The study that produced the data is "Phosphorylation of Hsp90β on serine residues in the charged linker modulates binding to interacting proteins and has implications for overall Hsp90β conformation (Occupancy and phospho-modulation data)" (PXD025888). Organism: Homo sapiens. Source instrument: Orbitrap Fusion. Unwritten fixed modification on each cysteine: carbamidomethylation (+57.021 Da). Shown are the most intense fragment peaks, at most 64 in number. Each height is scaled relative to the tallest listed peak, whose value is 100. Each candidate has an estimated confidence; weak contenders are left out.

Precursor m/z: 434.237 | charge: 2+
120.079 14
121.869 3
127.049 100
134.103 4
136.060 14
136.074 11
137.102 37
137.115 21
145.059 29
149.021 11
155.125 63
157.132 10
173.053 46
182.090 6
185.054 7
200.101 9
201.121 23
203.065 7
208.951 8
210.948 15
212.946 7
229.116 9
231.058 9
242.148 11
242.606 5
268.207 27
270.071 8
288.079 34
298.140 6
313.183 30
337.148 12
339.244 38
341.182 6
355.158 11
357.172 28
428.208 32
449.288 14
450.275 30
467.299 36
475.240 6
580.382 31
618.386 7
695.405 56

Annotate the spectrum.
155.125 is y1, 268.207 is y2, 339.244 is y3, 467.299 is y4, 580.382 is y5, 695.405 is y6, 173.053 is b2, 288.079 is b3, 137.115 is y1-H2O, 449.288 is y4-H2O, 450.275 is y4-NH3, 270.071 is b3-H2O, 145.059 is a2, 200.101 is QA internal, 201.121 is DL-CO internal, 203.065 is DD-CO internal, 229.116 is DL internal, 231.058 is DD internal, 242.148 is LQ internal, 313.183 is LQA internal, 357.172 is DLQ internal, 428.208 is DLQA internal

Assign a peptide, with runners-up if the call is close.
- GDDLQAIK[+8.0142] [0.99]

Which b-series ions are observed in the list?
b2 and b3.

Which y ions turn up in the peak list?
y1, y2, y3, y4, y5 and y6.

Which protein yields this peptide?
Heterogeneous nuclear ribonucleoprotein C-like 1 (HNRNPCL1, O60812), residues 177 to 184; it is shared, with other genes numbering 4.

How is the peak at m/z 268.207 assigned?
For m/z 268.207, the assignment is y2: the last 2 residues (IK), charge 1+.